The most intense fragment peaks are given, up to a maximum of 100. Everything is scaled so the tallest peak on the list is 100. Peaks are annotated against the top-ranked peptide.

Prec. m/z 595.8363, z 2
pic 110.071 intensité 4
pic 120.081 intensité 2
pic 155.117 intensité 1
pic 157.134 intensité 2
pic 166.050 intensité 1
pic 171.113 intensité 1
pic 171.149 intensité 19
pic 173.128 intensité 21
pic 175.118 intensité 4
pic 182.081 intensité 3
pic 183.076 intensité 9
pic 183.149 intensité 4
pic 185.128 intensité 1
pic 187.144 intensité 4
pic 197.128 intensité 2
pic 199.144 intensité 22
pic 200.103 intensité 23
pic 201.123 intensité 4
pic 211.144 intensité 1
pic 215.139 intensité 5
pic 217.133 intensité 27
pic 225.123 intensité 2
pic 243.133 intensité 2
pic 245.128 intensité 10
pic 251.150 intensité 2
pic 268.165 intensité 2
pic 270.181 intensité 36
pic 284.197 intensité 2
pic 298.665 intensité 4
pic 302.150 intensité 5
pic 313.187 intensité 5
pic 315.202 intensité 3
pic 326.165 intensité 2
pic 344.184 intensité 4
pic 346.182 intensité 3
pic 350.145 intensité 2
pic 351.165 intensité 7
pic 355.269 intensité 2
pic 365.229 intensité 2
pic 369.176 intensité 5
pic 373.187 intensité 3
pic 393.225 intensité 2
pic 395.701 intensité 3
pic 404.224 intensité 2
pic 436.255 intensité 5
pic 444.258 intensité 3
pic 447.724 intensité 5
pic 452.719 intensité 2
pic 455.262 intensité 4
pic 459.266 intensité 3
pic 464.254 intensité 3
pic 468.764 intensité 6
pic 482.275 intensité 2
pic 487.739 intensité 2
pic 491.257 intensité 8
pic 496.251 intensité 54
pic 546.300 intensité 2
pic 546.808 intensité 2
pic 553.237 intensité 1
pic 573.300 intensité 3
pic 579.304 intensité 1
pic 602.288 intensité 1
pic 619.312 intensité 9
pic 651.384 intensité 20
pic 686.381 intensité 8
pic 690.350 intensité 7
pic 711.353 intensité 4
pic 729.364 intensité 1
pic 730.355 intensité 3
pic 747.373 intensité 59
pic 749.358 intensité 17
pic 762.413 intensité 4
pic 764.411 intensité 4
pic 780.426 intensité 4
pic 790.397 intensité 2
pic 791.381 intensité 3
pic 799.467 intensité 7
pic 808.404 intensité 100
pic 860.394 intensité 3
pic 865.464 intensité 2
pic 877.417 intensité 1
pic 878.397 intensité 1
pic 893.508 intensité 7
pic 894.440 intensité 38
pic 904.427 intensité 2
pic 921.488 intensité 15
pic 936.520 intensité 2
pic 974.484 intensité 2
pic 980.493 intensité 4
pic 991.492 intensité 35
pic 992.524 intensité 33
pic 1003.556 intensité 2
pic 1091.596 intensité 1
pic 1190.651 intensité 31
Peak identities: 175.118 (y1 +R), 346.182 (y3 +GN), 459.266 (y4 +L), 298.665 (y5^2 +H), 711.353 (y6 +D), 808.404 (y7 +P), 921.488 (y8 +L), 992.524 (y9 +A), 1091.596 (y10 +V), 546.300 (y10^2), 199.144 (b2 +VV), 270.181 (b3 +A), 579.304 (y5-NH3), 790.397 (y7-H2O), 791.381 (y7-NH3), 395.701 (y7-H2O^2), 171.149 (a2), 284.197 (internal VAL), 350.145 (internal PDH), 110.071 (immonium H)
ID: VVALPDHLGNR
Assignment confidence: very strong, 99%
Alternative assignments: none
Modified residues: none; Monoisotopic mass: 1189.6568 Da; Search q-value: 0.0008; Order taken from the database: G9-N10

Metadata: The digestion used trypsin. Instrument: Orbitrap Fusion Lumos.